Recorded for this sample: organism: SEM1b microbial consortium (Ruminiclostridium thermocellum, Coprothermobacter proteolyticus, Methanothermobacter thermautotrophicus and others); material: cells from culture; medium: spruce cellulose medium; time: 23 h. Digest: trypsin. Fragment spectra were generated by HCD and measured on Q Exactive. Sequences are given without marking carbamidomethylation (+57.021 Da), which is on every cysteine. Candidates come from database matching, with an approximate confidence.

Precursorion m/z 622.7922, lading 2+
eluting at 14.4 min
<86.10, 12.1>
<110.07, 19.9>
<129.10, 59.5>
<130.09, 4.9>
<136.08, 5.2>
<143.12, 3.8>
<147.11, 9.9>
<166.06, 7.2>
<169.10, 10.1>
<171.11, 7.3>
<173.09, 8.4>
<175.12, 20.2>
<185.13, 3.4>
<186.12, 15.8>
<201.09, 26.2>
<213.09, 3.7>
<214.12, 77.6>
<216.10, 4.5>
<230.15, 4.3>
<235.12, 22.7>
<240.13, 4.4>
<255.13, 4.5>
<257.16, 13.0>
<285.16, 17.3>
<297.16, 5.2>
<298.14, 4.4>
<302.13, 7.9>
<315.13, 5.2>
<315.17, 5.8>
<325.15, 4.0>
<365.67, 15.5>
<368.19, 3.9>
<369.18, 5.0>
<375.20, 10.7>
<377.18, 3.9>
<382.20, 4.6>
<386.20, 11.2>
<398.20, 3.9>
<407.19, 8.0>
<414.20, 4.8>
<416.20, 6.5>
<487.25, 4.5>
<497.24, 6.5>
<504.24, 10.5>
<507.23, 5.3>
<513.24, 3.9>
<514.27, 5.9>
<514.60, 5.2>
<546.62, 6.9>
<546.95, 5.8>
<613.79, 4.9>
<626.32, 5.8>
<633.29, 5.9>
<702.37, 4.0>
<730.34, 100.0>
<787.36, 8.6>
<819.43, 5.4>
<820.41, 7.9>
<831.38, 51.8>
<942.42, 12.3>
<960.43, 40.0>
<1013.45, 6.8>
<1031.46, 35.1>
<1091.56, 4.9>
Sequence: GGVAETPEEAER, 99%
Chemical formula: C50H81N15O22
Error: +1.4 ppm
Intensity explained: 65%
Cleavages seen: 8 of 11
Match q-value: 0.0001
Source protein: Succinate--CoA ligase [ADP-forming] subunit beta (sucC, O27115)
Residues: 22-33
Order taken from the database: G1-V3, A10-E11
Fragment annotation:
<86.10, 12.1> = unassigned
<110.07, 19.9> = unassigned
<129.10, 59.5> = unassigned
<130.09, 4.9> = unassigned
<136.08, 5.2> = unassigned
<143.12, 3.8> = internal-VA-CO
<147.11, 9.9> = unassigned
<166.06, 7.2> = unassigned
<169.10, 10.1> = unassigned
<171.11, 7.3> = internal-VA
<173.09, 8.4> = internal-AE-CO
<175.12, 20.2> = y1
<185.13, 3.4> = unassigned
<186.12, 15.8> = a3
<201.09, 26.2> = internal-AE
<213.09, 3.7> = unassigned
<214.12, 77.6> = b3
<216.10, 4.5> = unassigned
<230.15, 4.3> = unassigned
<235.12, 22.7> = unassigned
<240.13, 4.4> = unassigned
<255.13, 4.5> = unassigned
<257.16, 13.0> = a4
<285.16, 17.3> = b4
<297.16, 5.2> = unassigned
<298.14, 4.4> = unassigned
<302.13, 7.9> = internal-AET
<315.13, 5.2> = unassigned
<315.17, 5.8> = unassigned
<325.15, 4.0> = unassigned
<365.67, 15.5> = y6(2+)
<368.19, 3.9> = unassigned
<369.18, 5.0> = unassigned
<375.20, 10.7> = y3
<377.18, 3.9> = unassigned
<382.20, 4.6> = unassigned
<386.20, 11.2> = a5
<398.20, 3.9> = unassigned
<407.19, 8.0> = y7-H2O(2+)
<414.20, 4.8> = b5
<416.20, 6.5> = y7(2+)
<487.25, 4.5> = unassigned
<497.24, 6.5> = b6-H2O
<504.24, 10.5> = y4
<507.23, 5.3> = y9-H2O(2+)
<513.24, 3.9> = unassigned
<514.27, 5.9> = unassigned
<514.60, 5.2> = unassigned
<546.62, 6.9> = unassigned
<546.95, 5.8> = unassigned
<613.79, 4.9> = parent-H2O(2+)
<626.32, 5.8> = unassigned
<633.29, 5.9> = y5
<702.37, 4.0> = unassigned
<730.34, 100.0> = y6
<787.36, 8.6> = unassigned
<819.43, 5.4> = unassigned
<820.41, 7.9> = unassigned
<831.38, 51.8> = y7
<942.42, 12.3> = y8-H2O
<960.43, 40.0> = y8
<1013.45, 6.8> = y9-H2O
<1031.46, 35.1> = y9
<1091.56, 4.9> = unassigned